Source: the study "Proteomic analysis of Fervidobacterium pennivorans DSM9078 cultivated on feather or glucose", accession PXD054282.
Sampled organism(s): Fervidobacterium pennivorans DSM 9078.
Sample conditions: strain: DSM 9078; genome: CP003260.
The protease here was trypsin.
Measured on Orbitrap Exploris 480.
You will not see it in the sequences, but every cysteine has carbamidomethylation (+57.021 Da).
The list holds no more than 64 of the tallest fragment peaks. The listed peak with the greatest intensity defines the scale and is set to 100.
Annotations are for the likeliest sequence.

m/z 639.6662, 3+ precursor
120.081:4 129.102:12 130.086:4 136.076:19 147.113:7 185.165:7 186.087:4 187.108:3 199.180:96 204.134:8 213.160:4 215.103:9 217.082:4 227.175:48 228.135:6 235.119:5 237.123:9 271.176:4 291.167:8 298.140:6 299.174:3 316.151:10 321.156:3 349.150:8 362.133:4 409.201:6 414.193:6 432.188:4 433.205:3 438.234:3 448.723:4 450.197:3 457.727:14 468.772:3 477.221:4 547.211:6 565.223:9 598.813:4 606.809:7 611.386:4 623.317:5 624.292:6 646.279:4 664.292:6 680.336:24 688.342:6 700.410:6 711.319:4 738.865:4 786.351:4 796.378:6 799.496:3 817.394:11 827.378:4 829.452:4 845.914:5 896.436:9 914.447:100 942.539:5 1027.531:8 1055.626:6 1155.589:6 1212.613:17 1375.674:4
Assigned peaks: 147.113 [y1 +K], 204.134 [y2 +G], 291.167 [y3 +S], 438.234 [y4 +F], 623.317 [y7 +GGA], 680.336 [y8 +G], 817.394 [y9 +H], 409.201 [y9^2], 914.447 [y10 +P], 457.727 [y10^2], 1027.531 [y11 +I], 1155.589 [y13 +GA], 1212.613 [y14 +G], 606.809 [y14^2], 1375.674 [y15 +Y], 688.342 [y15^2], 738.865 [y16^2 +T], 796.378 [y17^2 +D], 845.914 [y18^2 +V], 227.175 [b2 +II], 129.102 [y1-18], 130.086 [y1-17], 187.108 [y2-17], 896.436 [y10-18], 448.723 [y10-18^2], 199.180 [a2], 185.165 [internal IV-28], 186.087 [internal GGA], 213.160 [internal IV], 215.103 [internal VD], 217.082 [internal DT], 235.119 [internal PH], 298.140 [internal VDT-18], 316.151 [internal VDT], 349.150 [internal YGGA], 477.221 [internal PHGGGA], 120.081 [imm F], 136.076 [imm Y]
Candidate: IIVDTYGGAIPHGGGAFSGK
Probability correct: 99%
Formula: C87H133N23O26
Theoretical neutral mass: 1915.9792 Da
Cleavages seen: 15 of 19
Taxon: Fervidobacterium pennivorans